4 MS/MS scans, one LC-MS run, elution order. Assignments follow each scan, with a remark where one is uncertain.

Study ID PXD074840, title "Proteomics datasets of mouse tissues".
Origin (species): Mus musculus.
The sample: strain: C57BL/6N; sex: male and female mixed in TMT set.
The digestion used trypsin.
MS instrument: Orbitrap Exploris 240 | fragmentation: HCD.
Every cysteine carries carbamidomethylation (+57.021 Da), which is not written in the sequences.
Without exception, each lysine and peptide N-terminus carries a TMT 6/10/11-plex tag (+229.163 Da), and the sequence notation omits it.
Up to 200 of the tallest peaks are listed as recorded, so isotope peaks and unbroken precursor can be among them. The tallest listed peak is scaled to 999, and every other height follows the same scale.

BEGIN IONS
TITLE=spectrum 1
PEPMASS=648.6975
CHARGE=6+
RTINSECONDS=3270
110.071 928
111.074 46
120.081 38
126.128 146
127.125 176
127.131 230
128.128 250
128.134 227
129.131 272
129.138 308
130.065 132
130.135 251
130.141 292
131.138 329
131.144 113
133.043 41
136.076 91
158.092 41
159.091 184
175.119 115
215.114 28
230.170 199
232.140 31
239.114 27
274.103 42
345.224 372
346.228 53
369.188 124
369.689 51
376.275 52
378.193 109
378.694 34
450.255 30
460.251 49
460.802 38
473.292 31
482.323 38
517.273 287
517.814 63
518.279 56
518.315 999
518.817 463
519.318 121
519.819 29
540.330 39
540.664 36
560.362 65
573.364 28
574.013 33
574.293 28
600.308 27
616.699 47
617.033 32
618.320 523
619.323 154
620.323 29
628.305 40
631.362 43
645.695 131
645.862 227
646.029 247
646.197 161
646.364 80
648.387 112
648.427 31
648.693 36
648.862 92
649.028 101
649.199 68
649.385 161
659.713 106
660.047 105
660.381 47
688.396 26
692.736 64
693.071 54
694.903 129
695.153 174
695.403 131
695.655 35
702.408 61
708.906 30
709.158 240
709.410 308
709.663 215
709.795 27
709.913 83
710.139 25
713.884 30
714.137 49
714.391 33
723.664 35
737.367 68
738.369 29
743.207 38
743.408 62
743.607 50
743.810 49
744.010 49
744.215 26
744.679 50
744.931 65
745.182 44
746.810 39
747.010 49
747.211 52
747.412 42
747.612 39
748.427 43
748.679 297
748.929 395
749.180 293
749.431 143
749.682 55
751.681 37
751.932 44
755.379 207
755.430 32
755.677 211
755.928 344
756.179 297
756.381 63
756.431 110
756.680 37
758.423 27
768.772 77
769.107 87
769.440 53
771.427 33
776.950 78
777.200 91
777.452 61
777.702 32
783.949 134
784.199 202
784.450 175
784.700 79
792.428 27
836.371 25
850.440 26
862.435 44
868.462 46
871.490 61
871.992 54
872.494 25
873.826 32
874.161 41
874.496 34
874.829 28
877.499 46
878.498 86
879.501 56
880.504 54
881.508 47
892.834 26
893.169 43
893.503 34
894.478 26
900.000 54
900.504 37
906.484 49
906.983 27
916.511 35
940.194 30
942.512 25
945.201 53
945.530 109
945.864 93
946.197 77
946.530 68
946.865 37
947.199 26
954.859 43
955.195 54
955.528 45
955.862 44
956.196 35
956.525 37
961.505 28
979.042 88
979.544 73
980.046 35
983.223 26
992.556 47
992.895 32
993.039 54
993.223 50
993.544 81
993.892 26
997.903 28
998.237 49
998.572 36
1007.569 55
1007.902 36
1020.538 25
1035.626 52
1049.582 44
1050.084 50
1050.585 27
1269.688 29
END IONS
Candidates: none found

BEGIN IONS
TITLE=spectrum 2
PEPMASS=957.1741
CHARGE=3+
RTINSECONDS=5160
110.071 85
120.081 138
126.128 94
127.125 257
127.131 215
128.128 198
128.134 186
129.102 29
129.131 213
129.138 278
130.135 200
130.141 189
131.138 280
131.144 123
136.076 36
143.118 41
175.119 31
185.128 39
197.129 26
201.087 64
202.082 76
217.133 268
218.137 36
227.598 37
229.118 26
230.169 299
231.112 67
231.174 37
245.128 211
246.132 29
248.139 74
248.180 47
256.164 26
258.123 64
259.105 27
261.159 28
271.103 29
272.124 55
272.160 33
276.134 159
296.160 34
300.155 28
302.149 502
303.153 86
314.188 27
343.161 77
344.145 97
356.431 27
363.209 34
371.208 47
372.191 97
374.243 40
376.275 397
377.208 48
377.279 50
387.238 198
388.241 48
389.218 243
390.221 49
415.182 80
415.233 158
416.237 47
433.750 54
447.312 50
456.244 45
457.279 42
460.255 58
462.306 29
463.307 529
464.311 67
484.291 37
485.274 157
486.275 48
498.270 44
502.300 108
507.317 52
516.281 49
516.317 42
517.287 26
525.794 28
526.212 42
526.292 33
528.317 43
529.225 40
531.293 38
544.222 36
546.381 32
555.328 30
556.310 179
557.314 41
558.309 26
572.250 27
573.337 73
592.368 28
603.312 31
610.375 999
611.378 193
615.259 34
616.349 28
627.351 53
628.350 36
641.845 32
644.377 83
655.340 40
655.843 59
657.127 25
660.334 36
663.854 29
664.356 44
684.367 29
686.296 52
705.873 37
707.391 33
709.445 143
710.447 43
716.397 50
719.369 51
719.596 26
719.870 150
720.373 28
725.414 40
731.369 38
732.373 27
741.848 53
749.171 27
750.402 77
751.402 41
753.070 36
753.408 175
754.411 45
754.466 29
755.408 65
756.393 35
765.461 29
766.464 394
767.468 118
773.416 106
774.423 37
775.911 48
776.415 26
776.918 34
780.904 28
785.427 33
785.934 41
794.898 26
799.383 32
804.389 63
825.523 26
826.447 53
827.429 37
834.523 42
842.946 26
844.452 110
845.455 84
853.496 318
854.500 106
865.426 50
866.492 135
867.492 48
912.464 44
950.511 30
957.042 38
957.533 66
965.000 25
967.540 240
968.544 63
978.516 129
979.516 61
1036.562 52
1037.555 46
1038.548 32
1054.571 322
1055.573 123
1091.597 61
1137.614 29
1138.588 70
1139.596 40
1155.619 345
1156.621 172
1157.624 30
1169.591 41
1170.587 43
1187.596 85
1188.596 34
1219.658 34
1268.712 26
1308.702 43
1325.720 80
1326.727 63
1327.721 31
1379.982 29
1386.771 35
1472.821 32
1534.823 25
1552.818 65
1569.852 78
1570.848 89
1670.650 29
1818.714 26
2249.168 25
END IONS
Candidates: unidentified

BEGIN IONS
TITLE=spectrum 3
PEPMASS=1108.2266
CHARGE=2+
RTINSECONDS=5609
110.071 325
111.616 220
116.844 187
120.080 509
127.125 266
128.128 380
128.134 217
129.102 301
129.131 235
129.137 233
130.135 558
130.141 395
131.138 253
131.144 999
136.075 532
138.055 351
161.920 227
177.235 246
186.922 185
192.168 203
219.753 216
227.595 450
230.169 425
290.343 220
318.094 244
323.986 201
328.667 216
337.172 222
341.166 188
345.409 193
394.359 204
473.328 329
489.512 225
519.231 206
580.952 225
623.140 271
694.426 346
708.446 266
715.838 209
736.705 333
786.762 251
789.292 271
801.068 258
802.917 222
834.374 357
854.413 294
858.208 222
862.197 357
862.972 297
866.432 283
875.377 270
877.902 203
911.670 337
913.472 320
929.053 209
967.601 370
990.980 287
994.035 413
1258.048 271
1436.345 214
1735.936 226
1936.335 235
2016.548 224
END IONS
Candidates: unidentified

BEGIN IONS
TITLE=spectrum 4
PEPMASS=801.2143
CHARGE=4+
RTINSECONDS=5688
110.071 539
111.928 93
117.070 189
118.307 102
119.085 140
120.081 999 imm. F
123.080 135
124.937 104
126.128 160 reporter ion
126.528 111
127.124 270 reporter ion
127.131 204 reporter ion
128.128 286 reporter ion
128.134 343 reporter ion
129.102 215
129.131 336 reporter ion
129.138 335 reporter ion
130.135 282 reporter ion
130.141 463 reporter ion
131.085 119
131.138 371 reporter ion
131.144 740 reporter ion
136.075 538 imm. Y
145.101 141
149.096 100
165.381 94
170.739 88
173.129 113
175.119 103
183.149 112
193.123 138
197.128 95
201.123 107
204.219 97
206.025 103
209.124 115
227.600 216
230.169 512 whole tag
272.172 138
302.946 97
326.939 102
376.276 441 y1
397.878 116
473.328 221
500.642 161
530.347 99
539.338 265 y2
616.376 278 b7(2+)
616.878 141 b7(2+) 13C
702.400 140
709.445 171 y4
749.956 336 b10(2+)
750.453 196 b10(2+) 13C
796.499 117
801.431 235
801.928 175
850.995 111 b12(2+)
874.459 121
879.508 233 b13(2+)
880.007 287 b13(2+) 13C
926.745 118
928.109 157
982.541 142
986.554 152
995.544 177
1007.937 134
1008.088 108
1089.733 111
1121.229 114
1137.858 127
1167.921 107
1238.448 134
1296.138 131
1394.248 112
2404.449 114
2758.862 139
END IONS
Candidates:
#1 AKETPFVPIGMAGFAAIVAYGLYK | fairly high
Precursor mass error: +0.0 ppm
Explained intensity: 54%
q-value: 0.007
Order not shown by the fragments: A1-V7, P8-G10, M11-A12, F14-Y20, G21-L22